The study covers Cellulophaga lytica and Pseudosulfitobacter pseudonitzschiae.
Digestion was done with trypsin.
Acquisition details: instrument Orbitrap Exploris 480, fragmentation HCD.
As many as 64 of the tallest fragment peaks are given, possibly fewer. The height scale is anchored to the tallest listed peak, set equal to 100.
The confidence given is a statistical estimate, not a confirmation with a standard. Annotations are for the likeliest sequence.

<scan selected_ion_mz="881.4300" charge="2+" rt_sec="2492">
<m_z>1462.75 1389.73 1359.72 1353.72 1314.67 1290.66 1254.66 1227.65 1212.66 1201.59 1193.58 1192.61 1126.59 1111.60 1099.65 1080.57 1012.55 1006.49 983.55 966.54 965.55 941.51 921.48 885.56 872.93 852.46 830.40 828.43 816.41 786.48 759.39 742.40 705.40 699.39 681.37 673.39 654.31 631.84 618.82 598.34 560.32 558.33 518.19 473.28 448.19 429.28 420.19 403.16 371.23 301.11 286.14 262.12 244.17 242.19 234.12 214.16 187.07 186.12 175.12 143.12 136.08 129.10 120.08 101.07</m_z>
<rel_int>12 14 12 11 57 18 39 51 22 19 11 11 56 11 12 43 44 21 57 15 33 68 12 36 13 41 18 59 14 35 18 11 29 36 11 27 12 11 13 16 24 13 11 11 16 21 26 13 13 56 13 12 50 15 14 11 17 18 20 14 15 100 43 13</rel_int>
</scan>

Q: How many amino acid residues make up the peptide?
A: Residues: 15.

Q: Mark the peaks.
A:
244.17 y2 +PK
429.28 y4 +GK
558.33 y5 +E
705.40 y6 +F
852.46 y7 +F
965.55 y8 +L
1080.57 y9 +D
1227.65 y10 +F
1314.67 y11 +S
187.07 b2 +AD
301.11 b3 +N
448.19 b4 +F
129.10 y1-H2O
518.19 b5-NH3
420.19 a4
120.08 Imm-F

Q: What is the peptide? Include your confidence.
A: ADNFSFDLFFEGKPK (0.99)
Likely also present: LKELEEKEGYAVQNALETYFLR/3 at m/z 881.80, with y1 175.12, b2 242.19, b3 371.23, y4 598.34, y5 699.39, b6 742.40, y6 828.43, y7 941.51, y8 1012.55, y9 1126.59, y10 1254.66, b11 1290.66, y11 1353.72, b12 1389.73